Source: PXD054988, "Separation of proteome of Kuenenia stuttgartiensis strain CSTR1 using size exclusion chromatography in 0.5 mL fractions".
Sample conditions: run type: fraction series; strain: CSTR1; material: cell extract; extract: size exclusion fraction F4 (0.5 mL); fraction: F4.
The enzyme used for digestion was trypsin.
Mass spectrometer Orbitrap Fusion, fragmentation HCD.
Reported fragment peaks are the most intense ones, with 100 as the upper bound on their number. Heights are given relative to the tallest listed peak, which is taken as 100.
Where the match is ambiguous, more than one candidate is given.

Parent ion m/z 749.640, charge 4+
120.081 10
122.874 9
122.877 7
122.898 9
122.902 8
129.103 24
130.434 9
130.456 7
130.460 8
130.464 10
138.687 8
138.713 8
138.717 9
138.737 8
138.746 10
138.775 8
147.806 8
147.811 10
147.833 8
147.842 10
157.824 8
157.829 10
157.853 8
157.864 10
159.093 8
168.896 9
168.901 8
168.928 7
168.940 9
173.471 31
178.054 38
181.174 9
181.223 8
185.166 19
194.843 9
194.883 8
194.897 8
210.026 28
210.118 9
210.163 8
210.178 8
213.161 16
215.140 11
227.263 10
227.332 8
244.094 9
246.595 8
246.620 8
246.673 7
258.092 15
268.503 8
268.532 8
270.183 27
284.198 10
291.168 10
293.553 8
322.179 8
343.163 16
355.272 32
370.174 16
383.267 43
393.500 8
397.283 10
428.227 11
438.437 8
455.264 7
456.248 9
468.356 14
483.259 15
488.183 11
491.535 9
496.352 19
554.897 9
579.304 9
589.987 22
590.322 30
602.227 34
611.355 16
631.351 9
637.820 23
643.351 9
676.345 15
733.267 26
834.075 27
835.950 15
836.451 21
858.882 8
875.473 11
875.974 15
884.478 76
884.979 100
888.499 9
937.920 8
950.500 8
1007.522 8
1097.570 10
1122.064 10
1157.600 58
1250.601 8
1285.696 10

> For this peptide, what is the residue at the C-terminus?
It is lysine (K).

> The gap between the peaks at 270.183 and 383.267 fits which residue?
The peaks are 113.084 apart, matching leucine or isoleucine (L/I) with residue mass 113.084.

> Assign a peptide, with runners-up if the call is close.
IVGLIPC[Carbamidomethyl]TENMPGGSAIKPGDIVTFHSGK 0.99

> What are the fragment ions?
* 291.168 = y3 +SGK
* 428.227 = y4 +H
* 676.345 = y6 +TF
* 888.499 = y8 +IV
* 1157.600 = y11 +PGD
* 579.304 = y11++
* 1285.696 = y12 +K
* 643.351 = y12++
* 835.950 = y17++
* 884.478 = y18++ +P
* 589.987 = y18+++
* 1122.064 = y22++
* 1250.601 = y24++ +PC[Carbamidomethyl]
* 834.075 = y24+++
* 213.161 = b2 +IV
* 270.183 = b3 +G
* 383.267 = b4 +L
* 496.352 = b5 +I
* 1097.570 = b10
* 129.103 = y1-H2O
* 875.473 = y18-H2O++
* 185.166 = a2
* 355.272 = a4
* 468.356 = a5
* 284.198 = int(GLI)
* 370.174 = int(PGGSA)
* 483.259 = int(PGGSAI)
* 488.183 = int(PC[Carbamidomethyl]TE)
* 602.227 = int(PC[Carbamidomethyl]TEN)
* 733.267 = int(PC[Carbamidomethyl]TENM)
* 120.081 = immonium F
* 590.322 = y18+++ isotope
* 836.451 = y17++ isotope
* 875.974 = y18-H2O++ isotope
* 884.979 = y18++ isotope